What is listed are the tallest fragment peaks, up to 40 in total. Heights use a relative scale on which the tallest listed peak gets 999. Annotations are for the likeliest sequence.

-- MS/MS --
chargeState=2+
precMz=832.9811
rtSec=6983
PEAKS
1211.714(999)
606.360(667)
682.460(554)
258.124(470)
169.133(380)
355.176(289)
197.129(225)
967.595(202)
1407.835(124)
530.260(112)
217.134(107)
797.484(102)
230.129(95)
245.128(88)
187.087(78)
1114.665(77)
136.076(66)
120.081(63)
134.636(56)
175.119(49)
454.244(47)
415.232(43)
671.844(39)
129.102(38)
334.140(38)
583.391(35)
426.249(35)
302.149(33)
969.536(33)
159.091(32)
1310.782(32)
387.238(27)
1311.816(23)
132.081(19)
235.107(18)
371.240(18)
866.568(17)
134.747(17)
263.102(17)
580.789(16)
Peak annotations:
- imm. F, 120.081
- imm. W, 159.091
- int(PV-CO), 169.133
- y1, 175.119
- int(PV), 197.129
- int(PF-CO), 217.134
- a2, 230.129
- int(PF), 245.128
- b2, 258.124
- int(PFG), 302.149
- b3, 355.176
- int(PFGL), 415.232
- a4, 426.249
- b4, 454.244
- int(PFGLD), 530.260
- y11++, 606.360
- y6, 682.460
- y7, 797.484
- y9, 967.595
- y10, 1114.665
- y11, 1211.714
- y12, 1310.782
- y13, 1407.835
Ranked matches:
- AWPVPFGLDPLLALR	0.99
Mods: none
Formula: C82H125N19O18
Monoisotopic mass: 1663.9450 Da
Explained intensity: 90%
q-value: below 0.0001
From protein: Precorrin-6y C5,15-methyltransferase (Decarboxylating), CbiE subunit (Pden_2538, A1B531)
Position in protein: 52-66
Organism: Paracoccus denitrificans
Observed mass: 1663.948 Da

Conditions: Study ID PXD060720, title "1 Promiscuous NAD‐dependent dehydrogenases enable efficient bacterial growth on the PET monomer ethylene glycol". Taxonomy: Paracoccus denitrificans SD1. Sample conditions: material: cells. The peptides result from digestion with trypsin. Setup: Orbitrap Exploris 480, HCD.